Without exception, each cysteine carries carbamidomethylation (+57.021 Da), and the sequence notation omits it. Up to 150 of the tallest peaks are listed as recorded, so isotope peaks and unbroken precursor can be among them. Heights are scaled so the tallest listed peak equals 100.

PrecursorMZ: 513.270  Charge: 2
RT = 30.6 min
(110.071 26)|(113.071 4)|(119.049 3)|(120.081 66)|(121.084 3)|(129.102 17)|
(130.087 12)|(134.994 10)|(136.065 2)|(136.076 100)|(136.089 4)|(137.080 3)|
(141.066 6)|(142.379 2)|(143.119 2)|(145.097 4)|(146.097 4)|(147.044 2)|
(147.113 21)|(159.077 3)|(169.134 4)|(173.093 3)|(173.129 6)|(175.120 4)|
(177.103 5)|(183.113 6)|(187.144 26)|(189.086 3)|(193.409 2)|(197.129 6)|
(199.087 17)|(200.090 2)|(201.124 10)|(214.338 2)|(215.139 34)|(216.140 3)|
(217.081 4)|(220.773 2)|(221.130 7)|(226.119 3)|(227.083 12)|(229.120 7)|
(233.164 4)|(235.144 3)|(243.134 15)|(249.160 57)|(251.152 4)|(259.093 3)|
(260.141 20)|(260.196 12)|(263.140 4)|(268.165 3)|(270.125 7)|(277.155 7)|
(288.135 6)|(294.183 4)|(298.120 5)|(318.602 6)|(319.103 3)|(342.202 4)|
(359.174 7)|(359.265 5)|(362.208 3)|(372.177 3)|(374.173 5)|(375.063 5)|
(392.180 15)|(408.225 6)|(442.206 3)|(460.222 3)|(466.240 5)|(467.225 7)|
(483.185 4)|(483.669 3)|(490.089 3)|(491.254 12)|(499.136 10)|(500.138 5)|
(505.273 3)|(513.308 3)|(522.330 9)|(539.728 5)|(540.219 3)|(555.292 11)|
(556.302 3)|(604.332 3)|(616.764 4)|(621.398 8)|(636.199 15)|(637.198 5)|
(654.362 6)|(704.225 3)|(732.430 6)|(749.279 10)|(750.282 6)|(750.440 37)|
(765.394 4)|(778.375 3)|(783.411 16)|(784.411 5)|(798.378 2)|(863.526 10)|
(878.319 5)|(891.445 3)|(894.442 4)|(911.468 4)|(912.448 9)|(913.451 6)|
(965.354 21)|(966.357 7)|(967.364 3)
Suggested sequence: LEEVFNFK
Match probability: 99%
Molecular formula: C49H72N10O14; Calculated monoisotopic mass: 1024.5229 Da; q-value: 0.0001; Observed mass: 1024.525 Da
Ion assignments: immonium F at 120.081; immonium F 13C at 121.084; y1-H2O at 129.102; y1-NH3 at 130.087; y1 at 147.113; a2 at 215.139; a2 13C at 216.140; b2 at 243.134; y2-NH3 at 277.155; y2 at 294.183; b3 at 372.177; y3 at 408.225; y4 at 555.292; y5 at 654.362; y6-H2O at 765.394; y6 at 783.411; y6 13C at 784.411; y7-H2O at 894.442; y7 at 912.448; y7 13C at 913.451
Further peaks fit a co-eluting peptide: YIEVYVIK (2+, m/z 513.80): y2 at 260.196; y3 at 359.265; y4 at 522.330; y5 at 621.398; y6 at 750.440; y7 at 863.526

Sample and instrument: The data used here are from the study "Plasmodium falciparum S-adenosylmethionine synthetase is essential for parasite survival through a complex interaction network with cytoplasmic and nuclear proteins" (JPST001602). Conditions of this sample: organism: Plasmodium falciparum; strain: NF54; extract: streptavidin pull-down of biotinylated proteins; method: nanoLC-MS/MS Orbitrap Exploris 480 DDA positive mode. Proteolytic enzyme: trypsin. Fragmentation mode: HCD.